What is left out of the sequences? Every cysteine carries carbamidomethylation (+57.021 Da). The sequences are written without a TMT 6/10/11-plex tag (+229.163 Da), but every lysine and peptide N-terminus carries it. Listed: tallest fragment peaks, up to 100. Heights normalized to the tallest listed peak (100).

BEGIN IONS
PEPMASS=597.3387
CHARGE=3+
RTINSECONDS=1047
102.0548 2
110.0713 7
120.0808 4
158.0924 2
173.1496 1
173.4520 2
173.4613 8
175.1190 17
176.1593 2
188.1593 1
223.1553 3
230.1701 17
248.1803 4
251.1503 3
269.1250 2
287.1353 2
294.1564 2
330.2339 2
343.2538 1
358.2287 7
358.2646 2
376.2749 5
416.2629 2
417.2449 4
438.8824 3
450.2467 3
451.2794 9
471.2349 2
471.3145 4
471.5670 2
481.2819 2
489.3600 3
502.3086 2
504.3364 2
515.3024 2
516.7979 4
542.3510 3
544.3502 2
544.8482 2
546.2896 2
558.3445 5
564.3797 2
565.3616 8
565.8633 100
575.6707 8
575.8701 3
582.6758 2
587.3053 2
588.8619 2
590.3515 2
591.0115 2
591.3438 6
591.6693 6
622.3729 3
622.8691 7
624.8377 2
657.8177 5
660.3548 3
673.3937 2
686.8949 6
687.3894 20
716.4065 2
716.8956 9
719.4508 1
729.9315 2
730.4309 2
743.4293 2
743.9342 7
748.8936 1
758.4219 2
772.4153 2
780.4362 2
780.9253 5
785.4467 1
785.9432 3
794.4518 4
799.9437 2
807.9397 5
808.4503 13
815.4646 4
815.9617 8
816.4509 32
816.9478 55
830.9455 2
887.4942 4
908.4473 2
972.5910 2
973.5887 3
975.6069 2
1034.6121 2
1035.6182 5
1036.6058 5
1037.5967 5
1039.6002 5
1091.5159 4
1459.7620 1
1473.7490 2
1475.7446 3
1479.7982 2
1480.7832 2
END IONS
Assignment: QIASEKEEIER [confident]
Modifications: only the fixed ones
Formula: C71[13C]8H134N18[15N]2O26
Calculated mass: 1788.9987 Da
Precursor mass error: -2.5 ppm
Bonds covered: 9 of 10
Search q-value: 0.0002
From protein: RalA-binding protein 1 (RALBP1, Q15311)
Protein positions: 506-516
Taxon: Homo sapiens
Precursor neutral mass: 1788.994 Da
Order not fixed by the main ion series: S4-E5
Ion assignments: y1 (175.12), y3 (417.24), y4 (546.29), y6++ (516.80), y8++ (624.84), y9++ (660.35), y10++ (716.90), b1 (358.23), b2 (471.31), b3 (542.35), b5 (758.42), b6++ (558.34), b7++ (622.87), b8++ (687.39), b9++ (743.93), b10++ (808.45), y1-NH3 (158.09), y2-NH3 (287.14), b10-NH3++ (799.94), a1 (330.23), a5 (730.43), precursor-H2O+++ (591.34), precursor-NH3+++ (591.67), immonium E (102.05), whole tag (230.17)

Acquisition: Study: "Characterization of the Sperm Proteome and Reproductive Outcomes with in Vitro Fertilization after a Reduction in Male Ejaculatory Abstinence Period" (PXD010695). Species: Homo sapiens. The proteins had been digested by trypsin. Recorded with HCD fragmentation (instrument: Orbitrap Fusion).